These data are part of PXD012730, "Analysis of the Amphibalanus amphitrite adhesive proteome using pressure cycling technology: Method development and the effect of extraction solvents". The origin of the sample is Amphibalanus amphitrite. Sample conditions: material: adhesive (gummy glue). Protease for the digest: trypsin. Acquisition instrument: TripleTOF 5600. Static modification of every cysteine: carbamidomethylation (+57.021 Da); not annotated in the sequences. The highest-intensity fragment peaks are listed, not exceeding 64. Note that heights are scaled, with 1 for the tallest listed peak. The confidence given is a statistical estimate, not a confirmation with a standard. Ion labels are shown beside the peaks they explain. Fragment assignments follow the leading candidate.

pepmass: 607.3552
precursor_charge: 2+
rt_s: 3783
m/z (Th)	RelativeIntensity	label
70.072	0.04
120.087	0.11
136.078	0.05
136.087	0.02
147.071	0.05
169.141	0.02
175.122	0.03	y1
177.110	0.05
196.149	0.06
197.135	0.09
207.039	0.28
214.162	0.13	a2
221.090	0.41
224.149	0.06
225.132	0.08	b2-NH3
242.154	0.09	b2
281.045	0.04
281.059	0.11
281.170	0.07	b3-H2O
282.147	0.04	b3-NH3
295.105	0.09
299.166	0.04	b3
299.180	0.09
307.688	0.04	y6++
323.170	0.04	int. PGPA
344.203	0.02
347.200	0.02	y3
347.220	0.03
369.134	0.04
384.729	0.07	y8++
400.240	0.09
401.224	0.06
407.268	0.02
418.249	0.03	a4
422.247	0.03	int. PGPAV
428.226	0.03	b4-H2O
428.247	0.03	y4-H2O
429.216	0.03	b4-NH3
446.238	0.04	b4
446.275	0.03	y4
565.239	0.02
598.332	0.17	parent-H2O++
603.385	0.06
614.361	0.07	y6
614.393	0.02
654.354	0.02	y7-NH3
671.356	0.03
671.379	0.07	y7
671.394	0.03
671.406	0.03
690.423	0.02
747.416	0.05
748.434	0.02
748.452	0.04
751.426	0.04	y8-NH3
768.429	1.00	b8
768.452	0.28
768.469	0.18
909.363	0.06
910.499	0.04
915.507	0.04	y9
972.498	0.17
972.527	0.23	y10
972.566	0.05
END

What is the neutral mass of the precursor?
1212.696 Da; that is (m/z − 1.00728) times 2.

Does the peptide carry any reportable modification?
No.

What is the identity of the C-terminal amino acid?
Arginine (R)

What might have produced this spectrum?
1. QLGFPGPAVATR (99%)